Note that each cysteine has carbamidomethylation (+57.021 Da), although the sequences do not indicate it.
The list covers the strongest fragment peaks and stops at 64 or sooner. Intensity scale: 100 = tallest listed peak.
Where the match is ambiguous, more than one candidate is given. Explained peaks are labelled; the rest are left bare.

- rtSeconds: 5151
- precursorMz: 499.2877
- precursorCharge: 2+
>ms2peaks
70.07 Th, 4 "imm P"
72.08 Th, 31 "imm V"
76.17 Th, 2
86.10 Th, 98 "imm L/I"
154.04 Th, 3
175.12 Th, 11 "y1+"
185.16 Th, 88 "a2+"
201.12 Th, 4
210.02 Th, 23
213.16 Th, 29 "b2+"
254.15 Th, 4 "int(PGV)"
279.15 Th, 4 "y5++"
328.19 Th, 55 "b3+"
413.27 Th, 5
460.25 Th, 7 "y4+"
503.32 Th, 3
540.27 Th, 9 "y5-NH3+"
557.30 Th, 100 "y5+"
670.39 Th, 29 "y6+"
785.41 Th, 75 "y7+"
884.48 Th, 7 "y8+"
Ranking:
1. LVDLPGVER: 99%
PTMs: none | Intensity explained: 93% | Cleavages seen: 6 of 8 | Measured neutral mass: 996.561 Da

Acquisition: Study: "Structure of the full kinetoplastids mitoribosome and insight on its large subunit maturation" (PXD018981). Species in the dataset: Leishmania tarentolae and Trypanosoma cruzi cruzi. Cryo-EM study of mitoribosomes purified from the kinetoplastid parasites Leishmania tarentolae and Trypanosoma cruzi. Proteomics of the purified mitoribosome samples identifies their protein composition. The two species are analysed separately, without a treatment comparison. The proteins were cleaved with trypsin. Data were collected on Q Exactive.